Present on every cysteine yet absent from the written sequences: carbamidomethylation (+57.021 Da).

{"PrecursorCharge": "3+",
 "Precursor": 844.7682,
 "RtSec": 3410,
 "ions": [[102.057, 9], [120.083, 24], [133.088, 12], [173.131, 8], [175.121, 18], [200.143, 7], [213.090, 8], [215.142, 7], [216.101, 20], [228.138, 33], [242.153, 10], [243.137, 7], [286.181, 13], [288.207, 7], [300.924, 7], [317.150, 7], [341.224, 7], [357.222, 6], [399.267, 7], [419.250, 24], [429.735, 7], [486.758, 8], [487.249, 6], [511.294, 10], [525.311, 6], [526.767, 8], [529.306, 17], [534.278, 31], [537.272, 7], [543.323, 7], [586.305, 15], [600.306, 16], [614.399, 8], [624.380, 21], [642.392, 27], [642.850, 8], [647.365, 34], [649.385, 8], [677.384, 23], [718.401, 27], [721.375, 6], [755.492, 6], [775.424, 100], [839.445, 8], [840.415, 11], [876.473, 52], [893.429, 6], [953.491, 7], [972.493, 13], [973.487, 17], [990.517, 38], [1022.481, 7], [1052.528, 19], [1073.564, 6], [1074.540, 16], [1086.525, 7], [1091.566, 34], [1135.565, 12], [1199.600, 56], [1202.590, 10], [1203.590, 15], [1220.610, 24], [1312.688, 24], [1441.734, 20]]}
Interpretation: LNLQAHPYDFIETNTGAIDMIR
Conf.: 99%
Not ruled out: none
Modifications: none
Molecular formula: C112H174N30O35S
Theoretical neutral mass: 2531.2479 Da
Precursor mass error: +13.8 ppm
Protein match: Putative sugar-phosphate epimerase/isomerase (iolH, A0A1D2KWU2)
Measured neutral mass: 2531.283 Da
Annotated peaks:
y1: 175.121
y2: 288.207
y3: 419.250
y4: 534.278
y5: 647.365
y6: 718.401
y7: 775.424
y8: 876.473
y9: 990.517
y10: 1091.566
y11: 1220.610
b2: 228.138
b3: 341.224
b6: 677.384
b9: 1052.528
b9++: 526.767
b10: 1199.600
b10++: 600.306
b11: 1312.688
b12: 1441.734
b12++: 721.375
y8-H2O++: 429.735
y9-NH3: 973.487
y9-H2O++: 486.758
y9-NH3++: 487.249
y10-H2O: 1073.564
y10-NH3: 1074.540
y11-H2O: 1202.590
y11-NH3: 1203.590
a2: 200.143
a6: 649.385
int. IE-CO: 215.142
int. TN: 216.101
int. LQ: 242.153
int. IE: 243.137
int. TNT: 317.150
imm E: 102.057
imm F: 120.083

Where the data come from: Recorded for this sample: material: bacterial cells; medium: meat simulation medium; time: exponential growth phase. Protein digestion was performed with trypsin. The measurements used Q Exactive HF-X as the mass spectrometer and HCD for fragmentation.